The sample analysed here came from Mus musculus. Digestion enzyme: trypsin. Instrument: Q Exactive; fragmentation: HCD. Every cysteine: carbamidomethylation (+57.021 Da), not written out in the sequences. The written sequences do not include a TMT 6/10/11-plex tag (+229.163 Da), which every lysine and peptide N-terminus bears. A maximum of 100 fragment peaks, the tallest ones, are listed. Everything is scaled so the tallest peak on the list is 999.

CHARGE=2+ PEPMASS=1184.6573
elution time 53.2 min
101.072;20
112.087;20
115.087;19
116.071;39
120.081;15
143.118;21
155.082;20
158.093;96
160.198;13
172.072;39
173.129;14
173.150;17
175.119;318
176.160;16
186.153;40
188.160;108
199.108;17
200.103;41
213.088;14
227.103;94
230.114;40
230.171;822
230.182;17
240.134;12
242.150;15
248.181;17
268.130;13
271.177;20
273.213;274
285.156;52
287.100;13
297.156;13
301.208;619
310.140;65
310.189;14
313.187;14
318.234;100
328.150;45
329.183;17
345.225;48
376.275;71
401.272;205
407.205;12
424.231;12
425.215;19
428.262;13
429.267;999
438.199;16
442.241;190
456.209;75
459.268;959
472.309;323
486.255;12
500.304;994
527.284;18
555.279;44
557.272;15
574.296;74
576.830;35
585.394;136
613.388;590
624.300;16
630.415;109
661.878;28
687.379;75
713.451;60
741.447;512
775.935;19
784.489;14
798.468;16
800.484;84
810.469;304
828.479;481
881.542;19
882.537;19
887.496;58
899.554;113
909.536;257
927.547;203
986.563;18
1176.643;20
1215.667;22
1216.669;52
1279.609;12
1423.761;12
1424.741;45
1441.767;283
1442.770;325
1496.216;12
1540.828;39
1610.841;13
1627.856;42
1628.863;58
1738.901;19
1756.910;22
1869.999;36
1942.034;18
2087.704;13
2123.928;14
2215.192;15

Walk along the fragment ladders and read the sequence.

From precursor m/z 1184.6573 and charge 2+, the neutral mass comes to 2367.300 Da.

y ladder, starting at 19.018 for water plus a proton, read from the C-terminus:
y1 175.119: +156.101 = R
y3 345.225: +170.106 = a gap that fits A + V, or G + L/I (order open)
y4 459.268: +114.043 = N
y5 574.296: +115.028 = D
y6 687.379: +113.083 = L/I
y8 887.496: +200.117 = a gap that fits L/I + S, or T + V (order open)
y9 986.563: +99.067 = V
y11 1215.667: +229.104 = a gap that fits Q + T (order open)
y13 1441.767: +226.100 = a gap that fits E + P (order open)
y14 1540.828: +99.061 = V
y15 1627.856: +87.028 = S
MH+ exceeds the last y ion by 740.45, corresponding to a gap, left open

Reading the b ions from the N-terminus, with a proton (1.007) as the start:
b1 301.208: +300.201 = A with the terminal +229.16
b2 429.267: +128.059 = Q
b3 500.304: +71.037 = A
b4 613.388: +113.084 = L/I
b5 741.447: +128.059 = Q
b6 828.479: +87.032 = S
b7 927.547: +99.068 = V

What the steps support is AQALQSV<gap 226.100><gap 229.104>V<gap 200.117>LDN<gap 170.106>R; they leave the rest open. L = Leu or Ile.

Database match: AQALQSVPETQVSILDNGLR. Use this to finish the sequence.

226.100 Da is PE, whose residues add up to 226.095.
229.104 Da is TQ, whose residues add up to 229.106.
200.117 Da is SI, whose residues add up to 200.116.
170.106 Da is GL, whose residues add up to 170.106.
Whole peptide: calculated 2367.296 Da, measured 2367.300.

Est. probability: 99%
Fragment ions:
| m/z | ion |
|---|---|
| 101.072 | imm(Q) |
| 112.087 | imm(R-NH3) |
| 158.093 | y1-NH3 |
| 172.072 | internal NG |
| 175.119 | y1 |
| 199.108 | internal PE-CO |
| 200.103 | internal QA |
| 227.103 | internal PE |
| 230.114 | internal TQ |
| 230.171 | tag ion |
| 242.150 | internal LQ |
| 271.177 | y2-NH3 |
| 273.213 | a1 |
| 285.156 | internal NGL |
| 287.100 | internal DNG |
| 301.208 | b1 |
| 310.140 | internal PET-H2O |
| 313.187 | internal QAL |
| 328.150 | internal PET |
| 329.183 | internal LQS |
| 345.225 | y3 |
| 401.272 | a2 |
| 429.267 | b2 |
| 442.241 | y4-NH3 |
| 456.209 | internal PETQ |
| 459.268 | y4 |
| 472.309 | a3 |
| 500.304 | b3 |
| 555.279 | internal PETQV |
| 557.272 | y5-NH3 |
| 574.296 | y5 |
| 585.394 | a4 |
| 613.388 | b4 |
| 687.379 | y6 |
| 713.451 | a5 |
| 741.447 | b5 |
| 800.484 | a6 |
| 810.469 | b6-H2O |
| 828.479 | b6 |
| 887.496 | y8 |
| 899.554 | a7 |
| 909.536 | b7-H2O |
| 927.547 | b7 |
| 986.563 | y9 |
| 1215.667 | y11 |
| 1423.761 | y13-H2O |
| 1424.741 | y13-NH3 |
| 1441.767 | y13 |
| 1442.770 | y13 iso1 |
| 1540.828 | y14 |
| 1610.841 | y15-NH3 |
| 1627.856 | y15 |
| 1628.863 | y15 iso1 |
| 1738.901 | y16-NH3 |